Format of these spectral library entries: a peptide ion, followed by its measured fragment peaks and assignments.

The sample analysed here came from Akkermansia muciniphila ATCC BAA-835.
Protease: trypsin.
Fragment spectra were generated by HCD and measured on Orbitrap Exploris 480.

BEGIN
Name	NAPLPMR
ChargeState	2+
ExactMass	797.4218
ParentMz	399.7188
110.071 [42]
113.071 [60]
115.050 [25]
120.081 [36]
129.102 [33]
136.076 [112]
141.066 [140]
158.092 [417] a2
175.120 [95] y1
183.149 [247] internal-PL-CO
186.087 [130] b2
202.109 [25]
211.144 [114] internal-PL
219.113 [50]
221.091 [26]
224.104 [19]
249.088 [23]
249.160 [42]
267.116 [35]
283.136 [23]
288.202 [22]
307.178 [205] y5^2
332.190 [36]
342.696 [31] y6^2
343.185 [20]
386.185 [112] y3-NH3
403.212 [710] y3
424.248 [32]
438.246 [43]
456.257 [38]
497.783 [44]
504.278 [98]
511.781 [54]
516.296 [155] y4
521.319 [111]
596.322 [26] y5-NH3
613.349 [999] y5
635.320 [48]
684.385 [65] y6
694.370 [91]
END
Certainty: 99%